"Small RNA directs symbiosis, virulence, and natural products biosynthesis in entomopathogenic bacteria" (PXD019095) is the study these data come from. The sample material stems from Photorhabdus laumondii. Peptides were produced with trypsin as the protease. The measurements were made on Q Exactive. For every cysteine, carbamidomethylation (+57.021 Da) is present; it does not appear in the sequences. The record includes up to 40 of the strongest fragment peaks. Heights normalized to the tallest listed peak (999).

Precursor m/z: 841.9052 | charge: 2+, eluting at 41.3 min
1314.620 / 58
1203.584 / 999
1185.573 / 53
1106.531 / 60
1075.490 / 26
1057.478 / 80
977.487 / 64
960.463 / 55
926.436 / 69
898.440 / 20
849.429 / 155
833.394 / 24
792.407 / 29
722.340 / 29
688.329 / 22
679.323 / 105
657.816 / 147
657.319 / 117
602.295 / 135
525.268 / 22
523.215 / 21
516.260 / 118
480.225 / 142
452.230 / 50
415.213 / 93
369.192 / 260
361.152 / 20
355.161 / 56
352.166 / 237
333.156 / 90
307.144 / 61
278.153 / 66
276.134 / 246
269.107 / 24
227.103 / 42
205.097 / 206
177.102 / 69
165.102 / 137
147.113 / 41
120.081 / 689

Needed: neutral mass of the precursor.
1681.796 Da, calculated as (m/z − 1.00728) × 2.

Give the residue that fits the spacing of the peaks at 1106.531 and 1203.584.
Peak-to-peak difference 97.053; matches proline (P), residue mass 97.053.

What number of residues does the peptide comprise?
14 residues.

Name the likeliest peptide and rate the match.
- FGFQPEQGLYTHMK (very high)

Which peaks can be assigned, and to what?
y1 +K 147.113, y2 +M 278.153, y3 +H 415.213, y4 +T 516.260, y5 +Y 679.323, y6 +L 792.407, y7 +G 849.429, y8 +Q 977.487, y9 +E 1106.531, y10 +P 1203.584, y10^2 602.295, b2 +FG 205.097, b3 +F 352.166, b4 +Q 480.225, y8-NH3 960.463, y10-H2O 1185.573, y11-NH3 1314.620, y11-H2O^2 657.319, y11-NH3^2 657.816, a2 177.102, a4 452.230, precursor-NH3^2 833.394, PE internal 227.103, HM internal 269.107, FQ internal 276.134, GFQ internal 333.156, QPE internal 355.161, PEQGL internal 525.268, PEQGLY internal 688.329, imm F 120.081

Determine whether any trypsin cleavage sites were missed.
No missed sites.

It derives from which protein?
Aspartate--ammonia ligase (asnA, Q7NA83), residues 84 to 97.